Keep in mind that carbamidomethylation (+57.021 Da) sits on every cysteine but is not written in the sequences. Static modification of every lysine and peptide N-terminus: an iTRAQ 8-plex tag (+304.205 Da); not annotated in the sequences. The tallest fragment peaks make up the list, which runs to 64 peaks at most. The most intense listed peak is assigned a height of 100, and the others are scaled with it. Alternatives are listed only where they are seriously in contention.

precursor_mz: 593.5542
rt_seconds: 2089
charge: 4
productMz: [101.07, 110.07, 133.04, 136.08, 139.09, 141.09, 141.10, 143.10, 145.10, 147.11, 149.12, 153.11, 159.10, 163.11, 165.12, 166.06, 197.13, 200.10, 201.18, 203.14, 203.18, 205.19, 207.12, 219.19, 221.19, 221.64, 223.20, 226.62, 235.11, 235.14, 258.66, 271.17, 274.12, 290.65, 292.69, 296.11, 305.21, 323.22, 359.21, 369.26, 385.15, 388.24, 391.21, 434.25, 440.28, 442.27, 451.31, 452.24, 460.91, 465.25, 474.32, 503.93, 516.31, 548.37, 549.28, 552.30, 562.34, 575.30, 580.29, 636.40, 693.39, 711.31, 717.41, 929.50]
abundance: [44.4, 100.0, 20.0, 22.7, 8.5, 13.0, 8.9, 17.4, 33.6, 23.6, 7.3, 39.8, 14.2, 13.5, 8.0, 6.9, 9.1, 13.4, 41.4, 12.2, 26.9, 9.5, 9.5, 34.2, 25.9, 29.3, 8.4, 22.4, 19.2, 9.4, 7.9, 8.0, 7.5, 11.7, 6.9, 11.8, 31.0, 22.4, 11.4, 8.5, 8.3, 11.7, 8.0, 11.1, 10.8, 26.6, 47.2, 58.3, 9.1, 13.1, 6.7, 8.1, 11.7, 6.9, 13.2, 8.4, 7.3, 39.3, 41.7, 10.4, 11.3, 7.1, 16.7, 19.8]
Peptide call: M(+15.99)QLAQLCYNPDHEK (90%)
PTMs: oxidation on M1
Formula: C88[13C]14H163N27[15N]2O31S2
Monoisotopic mass: 2370.1922 Da
Precursor error: -1.9 ppm
Matched intensity: 35%
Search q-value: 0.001
Order not shown by the fragments: Q2-L3, A4-N9, P10-D11, H12-E13
Assigned peaks: 110.07: Imm-H, 452.24: b1, 451.31: y1, 101.07: Imm-Q, 305.21: cleaved tag, 136.08: Imm-Y, 133.04: Imm-C(cam), 929.50: y5, 717.41: y3, 465.25: y5 2+, 516.31: b2-CH4SO, 359.21: y3 2+, 693.39: b3, 552.30: a2, 562.34: y2-H2O

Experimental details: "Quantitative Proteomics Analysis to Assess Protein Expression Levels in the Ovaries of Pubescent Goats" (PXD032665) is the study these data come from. Organism of origin: Capra hircus. Protein digestion was performed with trypsin. Spectra from Q Exactive HF.